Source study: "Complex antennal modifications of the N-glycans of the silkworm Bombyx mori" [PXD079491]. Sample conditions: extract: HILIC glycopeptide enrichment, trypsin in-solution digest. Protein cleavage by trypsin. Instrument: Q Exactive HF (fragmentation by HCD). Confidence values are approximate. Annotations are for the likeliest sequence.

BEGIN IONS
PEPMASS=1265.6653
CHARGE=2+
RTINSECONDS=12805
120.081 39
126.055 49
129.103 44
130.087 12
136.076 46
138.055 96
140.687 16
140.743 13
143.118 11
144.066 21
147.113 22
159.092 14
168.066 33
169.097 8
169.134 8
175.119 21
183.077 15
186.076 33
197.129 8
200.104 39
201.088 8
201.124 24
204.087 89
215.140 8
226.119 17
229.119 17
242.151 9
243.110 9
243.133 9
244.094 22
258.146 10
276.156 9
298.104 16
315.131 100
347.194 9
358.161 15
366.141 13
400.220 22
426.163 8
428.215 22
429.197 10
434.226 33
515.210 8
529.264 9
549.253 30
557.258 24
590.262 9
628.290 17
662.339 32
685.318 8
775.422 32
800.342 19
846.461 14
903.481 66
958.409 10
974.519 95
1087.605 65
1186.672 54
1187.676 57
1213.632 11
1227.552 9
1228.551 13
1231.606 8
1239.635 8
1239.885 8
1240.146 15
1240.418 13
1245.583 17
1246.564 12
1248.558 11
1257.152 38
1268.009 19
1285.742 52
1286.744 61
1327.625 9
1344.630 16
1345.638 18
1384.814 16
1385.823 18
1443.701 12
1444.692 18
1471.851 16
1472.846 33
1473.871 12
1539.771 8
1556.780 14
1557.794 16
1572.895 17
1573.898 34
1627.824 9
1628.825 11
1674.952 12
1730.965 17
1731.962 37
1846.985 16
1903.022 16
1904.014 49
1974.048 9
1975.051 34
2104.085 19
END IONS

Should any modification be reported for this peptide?
Nope.

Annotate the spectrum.
129.103,y1-18
130.087,y1-17
147.113,y1
183.077,b2-17
200.104,b2
201.088,int(EA)
201.124,int(DI-28)
215.140,int(IE-28)
229.119,int(DI)
242.151,int(IAG)
243.133,int(IE)
244.094,int(QD)
258.146,y2-18
276.156,y2
298.104,b3-17
315.131,b3
347.194,y3
358.161,int(DIE)
400.220,a4
428.215,b4
429.197,int(DIEA)
434.226,y4
529.264,a5
549.253,y5
557.258,b5
628.290,b6
662.339,y6
685.318,b7
775.422,y7
800.342,b8
846.461,y8
903.481,y9
958.409,b10
974.519,y10
1087.605,y11
1186.672,y12
1187.676,y12+i
1227.552,b13-18
1228.551,b13-18+i
1285.742,y13
1286.744,y13+i
1344.630,b14
1345.638,b14+i
1384.814,y14
1385.823,y14+i
1443.701,b15
1444.692,b15+i
1471.851,y15
1539.771,b16-17
1556.780,b16
1557.794,b16+i
1572.895,y16
1627.824,b17
1628.825,b17+i
1730.965,y18
1903.022,y20
1974.048,y21

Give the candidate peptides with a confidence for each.
AQDIEAGDGTTSVVVIAGALLDSAEK
Estimated probability: 0.99
Alternative assignments: -

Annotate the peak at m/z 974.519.
It is y10 at m/z 974.519: the last 10 residues (AGALLDSAEK), charge 1+.

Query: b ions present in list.
b2, b3, b4, b5, b6, b7, b8, b10, b14, b15, b16 and b17.

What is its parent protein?
T-complex protein 1 subunit delta (692795, Q2F6C4), residues 90 to 115.

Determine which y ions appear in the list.
y1, y2, y3, y4, y5, y6, y7, y8, y9, y10, y11, y12, y13, y14, y15, y16, y18, y20 and y21.